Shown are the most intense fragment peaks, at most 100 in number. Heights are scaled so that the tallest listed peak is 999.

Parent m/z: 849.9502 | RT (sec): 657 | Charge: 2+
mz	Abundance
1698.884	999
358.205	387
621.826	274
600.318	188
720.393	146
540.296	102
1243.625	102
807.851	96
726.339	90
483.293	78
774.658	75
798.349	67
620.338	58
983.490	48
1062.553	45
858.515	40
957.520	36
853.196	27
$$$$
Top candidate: (+57.02)-ALLQC(+57.02)VHSIYVPNK
Est. probability: 40%
Measured neutral mass: 1697.886 Da
Peak labels:
y(3): 358.21
b(10)++: 621.83
b(9)++: 540.30
b(4): 483.29
y(5): 620.34
b(9)-NH3: 1062.55
y(8): 957.52

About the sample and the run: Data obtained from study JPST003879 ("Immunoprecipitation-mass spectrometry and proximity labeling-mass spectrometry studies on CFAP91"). Organism(s): Mus musculus. The study asks which proteins interact with or lie close to the radial spoke 3 protein CFAP91 in mouse testis and sperm. Testis lysates from wild-type mice and from Cfap91 knockout mice rescued with a CFAP91-BioID2-3xFLAG transgene were immunoprecipitated with anti-FLAG. Sperm from the same genotypes were biotin-labelled and streptavidin pull-downs were analysed by LC-MS/MS. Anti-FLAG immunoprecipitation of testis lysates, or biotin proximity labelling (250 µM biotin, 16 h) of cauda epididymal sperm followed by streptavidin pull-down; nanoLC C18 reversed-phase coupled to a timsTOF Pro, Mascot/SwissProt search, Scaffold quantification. Experimental condition: method: nanoLC-MS/MS, timsTOF Pro. Proteins were cut into peptides with trypsin.